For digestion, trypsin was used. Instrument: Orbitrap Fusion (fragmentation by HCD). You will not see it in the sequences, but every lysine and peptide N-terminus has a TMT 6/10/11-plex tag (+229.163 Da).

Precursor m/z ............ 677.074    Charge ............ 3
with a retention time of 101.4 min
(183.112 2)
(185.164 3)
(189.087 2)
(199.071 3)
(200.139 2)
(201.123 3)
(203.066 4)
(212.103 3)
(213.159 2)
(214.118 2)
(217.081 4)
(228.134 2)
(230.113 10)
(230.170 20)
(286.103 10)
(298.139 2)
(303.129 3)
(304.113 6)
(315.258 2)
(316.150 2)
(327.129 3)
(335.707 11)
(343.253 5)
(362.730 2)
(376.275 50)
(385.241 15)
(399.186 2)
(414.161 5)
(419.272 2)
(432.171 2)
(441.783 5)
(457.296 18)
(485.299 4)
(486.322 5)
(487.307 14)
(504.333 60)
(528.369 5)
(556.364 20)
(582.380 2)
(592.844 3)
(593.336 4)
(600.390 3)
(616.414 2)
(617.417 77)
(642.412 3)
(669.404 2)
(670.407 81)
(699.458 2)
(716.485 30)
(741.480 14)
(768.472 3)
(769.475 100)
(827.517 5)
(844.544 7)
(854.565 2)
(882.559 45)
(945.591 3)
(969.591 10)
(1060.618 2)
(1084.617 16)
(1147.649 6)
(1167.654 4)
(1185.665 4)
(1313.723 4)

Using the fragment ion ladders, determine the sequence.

Since the precursor at m/z 677.074 has charge 3+, its neutral mass is 2028.200 Da.

From the C-terminus, the y series, with water plus one proton (19.018) as its origin:
y1 376.275: +357.257 = K(+229.16)
y2 504.333: +128.058 = Q
y3 617.417: +113.084 = L/I
y4 716.485: +99.068 = V
y5 844.544: +128.059 = Q
y6 945.591: +101.047 = T
y7 1060.618: +115.027 = D
y8 1147.649: +87.031 = S
MH+ - last y ion: 881.56 = an unassigned stretch

We read the b series from the N-terminus, starting from a proton (1.007):
b1 343.253: +342.246 = L/I with the terminal +229.16
b2 457.296: +114.043 = N
b3 556.364: +99.068 = V
b4 670.407: +114.043 = N
b5 769.475: +99.068 = V
b6 882.559: +113.084 = L/I
b7 969.591: +87.032 = S
b8 1084.617: +115.026 = D
b9 1185.665: +101.048 = T
b10 1313.723: +128.058 = Q

Peptide: LNVNVISDTQVLQK | calculated mass: 2028.198 Da. These steps cannot tell L from I.

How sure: 99%
Interpreted peaks:
376.28,y1
504.33,y2
617.42,y3
716.49,y4
844.54,y5
945.59,y6
1060.62,y7
1147.65,y8
343.25,b1
457.30,b2
556.36,b3
670.41,b4
769.48,b5
882.56,b6
969.59,b7
1084.62,b8
1185.67,b9
1313.72,b10
486.32,y2-H2O
487.31,y2-NH3
600.39,y3-NH3
699.46,y4-NH3
827.52,y5-NH3
1167.65,b9-H2O
315.26,a1
528.37,a3
642.41,a4
741.48,a5
854.57,a6
183.11,internal-IS-H2O
185.16,internal-VI-CO
189.09,internal-DT-CO
199.07,internal-DT-H2O
200.14,internal-QV-CO
201.12,internal-IS
203.07,internal-SD
212.10,internal-TQ-H2O
213.16,internal-VI
214.12,internal-NV
217.08,internal-DT
228.13,internal-QV
230.11,internal-TQ
286.10,internal-SDT-H2O
298.14,internal-ISD-H2O
304.11,internal-SDT
316.15,internal-ISD
432.17,internal-SDTQ
230.17,intact tag